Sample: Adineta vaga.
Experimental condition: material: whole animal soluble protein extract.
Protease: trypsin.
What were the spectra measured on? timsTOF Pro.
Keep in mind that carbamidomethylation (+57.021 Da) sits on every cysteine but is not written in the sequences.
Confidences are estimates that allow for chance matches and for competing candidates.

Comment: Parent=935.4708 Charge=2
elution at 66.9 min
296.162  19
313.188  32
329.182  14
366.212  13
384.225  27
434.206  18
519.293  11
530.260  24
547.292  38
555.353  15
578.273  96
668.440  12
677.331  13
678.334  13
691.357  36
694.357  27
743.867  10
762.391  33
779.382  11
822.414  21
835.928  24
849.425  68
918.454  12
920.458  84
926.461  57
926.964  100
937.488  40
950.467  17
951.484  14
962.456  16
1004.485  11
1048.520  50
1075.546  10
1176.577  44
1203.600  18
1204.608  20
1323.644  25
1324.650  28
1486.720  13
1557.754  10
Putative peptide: QAIAYFQQASAISNAMR [0.99]
Modifications: none; Formula: C81H128N24O25S; Calculated monoisotopic mass: 1868.9203 Da; Matched intensity: 82%; Bond coverage: 11 of 16; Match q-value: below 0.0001; Precursor neutral mass: 1868.927 Da
Fragment annotation: 296.162 [b3-NH3] | 313.188 [b3] | 366.212 [b4-H2O] | 384.225 [b4] | 519.293 [a5] | 530.260 [b5-NH3] | 547.292 [b5] | 578.273 [y5] | 677.331 [b6-NH3] | 691.357 [y6] | 694.357 [b6] | 743.867 [y13++] | 762.391 [y7] | 779.382 [y14++] | 822.414 [b7] | 835.928 [y15++] | 849.425 [y8] | 920.458 [y9] | 926.461 [parent-H2O++] | 926.964 [parent-NH3++] | 950.467 [b8] | 1004.485 [b9-NH3] | 1048.520 [y10] | 1176.577 [y11] | 1323.644 [y12] | 1324.650 [y12 iso1] | 1486.720 [y13] | 1557.754 [y14]